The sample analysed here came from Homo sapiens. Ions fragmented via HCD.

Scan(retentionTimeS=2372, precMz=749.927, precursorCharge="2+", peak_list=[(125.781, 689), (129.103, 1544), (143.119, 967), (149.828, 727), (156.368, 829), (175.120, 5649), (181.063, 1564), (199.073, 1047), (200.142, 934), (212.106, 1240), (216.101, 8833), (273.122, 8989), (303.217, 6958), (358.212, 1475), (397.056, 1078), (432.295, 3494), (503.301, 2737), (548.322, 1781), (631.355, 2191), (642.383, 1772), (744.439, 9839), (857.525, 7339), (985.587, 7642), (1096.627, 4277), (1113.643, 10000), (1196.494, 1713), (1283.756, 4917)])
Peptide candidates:
#1 SQGIQQLLQAEKR	0.99
Calculated monoisotopic mass: 1497.8263 Da; Matched intensity: 84%; Bonds covered: 10 of 12; Neutral mass: 1497.839 Da; Stretches of unproven order: S1-Q2, A10-E11
Annotated peaks: 175.12 (y1), 303.22 (y2), 503.30 (y4), 631.36 (y5), 744.44 (y6), 857.53 (y7), 985.59 (y8), 1113.64 (y9), 1283.76 (y11), 642.38 (y11²⁺), 216.10 (b2), 273.12 (b3), 1096.63 (y9-NH3), 548.32 (y9-H2O²⁺), 199.07 (b2-NH3)